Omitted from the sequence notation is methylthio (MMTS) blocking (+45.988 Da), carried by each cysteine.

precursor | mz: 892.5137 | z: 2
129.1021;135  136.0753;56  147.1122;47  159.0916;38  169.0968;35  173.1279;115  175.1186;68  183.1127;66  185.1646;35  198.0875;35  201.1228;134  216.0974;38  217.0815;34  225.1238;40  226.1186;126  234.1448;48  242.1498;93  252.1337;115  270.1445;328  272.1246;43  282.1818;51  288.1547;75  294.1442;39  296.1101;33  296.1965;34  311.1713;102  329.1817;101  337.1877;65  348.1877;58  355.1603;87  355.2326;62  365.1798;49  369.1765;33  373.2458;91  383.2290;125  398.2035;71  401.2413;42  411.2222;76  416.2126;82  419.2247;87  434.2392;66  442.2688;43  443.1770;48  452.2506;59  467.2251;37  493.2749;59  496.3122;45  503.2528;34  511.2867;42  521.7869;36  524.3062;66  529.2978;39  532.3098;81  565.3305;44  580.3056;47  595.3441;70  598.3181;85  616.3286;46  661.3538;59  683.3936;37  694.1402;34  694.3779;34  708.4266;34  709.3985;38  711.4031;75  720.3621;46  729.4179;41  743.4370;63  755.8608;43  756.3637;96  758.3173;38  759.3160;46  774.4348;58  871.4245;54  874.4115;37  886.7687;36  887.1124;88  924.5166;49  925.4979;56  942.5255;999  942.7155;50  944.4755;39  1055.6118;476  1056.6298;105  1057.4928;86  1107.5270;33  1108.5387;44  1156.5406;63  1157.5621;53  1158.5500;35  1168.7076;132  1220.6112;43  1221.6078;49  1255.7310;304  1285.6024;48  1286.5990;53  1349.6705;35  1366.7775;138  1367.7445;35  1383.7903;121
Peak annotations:
  129.1021 y1-H2O
  147.1122 y1
  169.0968 internal-PA
  173.1279 a2
  183.1127 b2-H2O
  198.0875 internal-QS-H2O
  201.1228 b2
  216.0974 internal-QS
  234.1448 y2
  242.1498 internal-IQ
  270.1445 b3-H2O
  282.1818 internal-IPA
  288.1547 b3
  311.1713 internal-SIQ-H2O
  329.1817 internal-SIQ
  348.1877 y3
  373.2458 a4
  383.2290 b4-H2O
  401.2413 b4
  411.2222 internal-PALE
  416.2126 internal-SSIQ
  419.2247 y4
  442.2688 internal-IQSI
  511.2867 b5-H2O
  524.3062 internal-PALEL
  529.2978 b5
  532.3098 y5
  595.3441 internal-PALELA
  598.3181 b6-H2O
  616.3286 b6
  661.3538 y6
  683.3936 y13-H2O²⁺
  711.4031 b7-H2O
  729.4179 b7
  774.4348 y7
  924.5166 y9-H2O
  925.4979 y9-NH3
  942.5255 y9
  1055.6118 y10
  1168.7076 y11
  1255.7310 y12
  1366.7775 y13-NH3
  1383.7903 y13
ID: ISSIQSIIPALELANSK - near certain, 99%
PTMs: none; Elemental formula: C79H138N20O26; Calculated mass: 1783.0091 Da; Mass error: +2.1 ppm; Bonds covered: 14 of 16; Measured neutral mass: 1783.013 Da

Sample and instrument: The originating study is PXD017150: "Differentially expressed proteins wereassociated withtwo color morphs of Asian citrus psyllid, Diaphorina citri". Taxon: Diaphorina citri. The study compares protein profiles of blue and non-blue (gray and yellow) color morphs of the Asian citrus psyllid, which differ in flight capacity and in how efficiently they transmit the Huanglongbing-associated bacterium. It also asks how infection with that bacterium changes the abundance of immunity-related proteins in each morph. Digestion enzyme: trypsin. What were the spectra measured on? Q Exactive.